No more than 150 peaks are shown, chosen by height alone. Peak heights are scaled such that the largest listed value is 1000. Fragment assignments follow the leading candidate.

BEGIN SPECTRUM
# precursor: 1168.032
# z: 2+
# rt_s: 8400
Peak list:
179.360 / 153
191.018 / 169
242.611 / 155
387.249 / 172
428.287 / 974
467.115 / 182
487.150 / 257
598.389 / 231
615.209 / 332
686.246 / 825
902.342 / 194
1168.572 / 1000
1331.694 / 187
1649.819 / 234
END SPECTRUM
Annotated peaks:
  428.287 y4+
  487.150 b4+
  598.389 y6+
  615.209 b5+
  686.246 b6+
  1649.819 y16+
Interpretation: (-17.03)-QDMEQAMTSSEMANSLGLPALK
Assignment confidence: 60%

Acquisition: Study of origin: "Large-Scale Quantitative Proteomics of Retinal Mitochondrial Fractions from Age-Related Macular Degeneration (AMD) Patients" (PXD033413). Sample organism: Homo sapiens. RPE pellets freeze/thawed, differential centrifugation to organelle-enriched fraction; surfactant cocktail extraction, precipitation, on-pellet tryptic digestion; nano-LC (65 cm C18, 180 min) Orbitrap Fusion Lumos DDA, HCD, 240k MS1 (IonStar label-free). Sample conditions: material: retinal pigment epithelium, organelle-enriched fraction; clinical group: no AMD (Minnesota Grading System stage 1). Proteolysis was carried out with trypsin. Run on Orbitrap Fusion Lumos.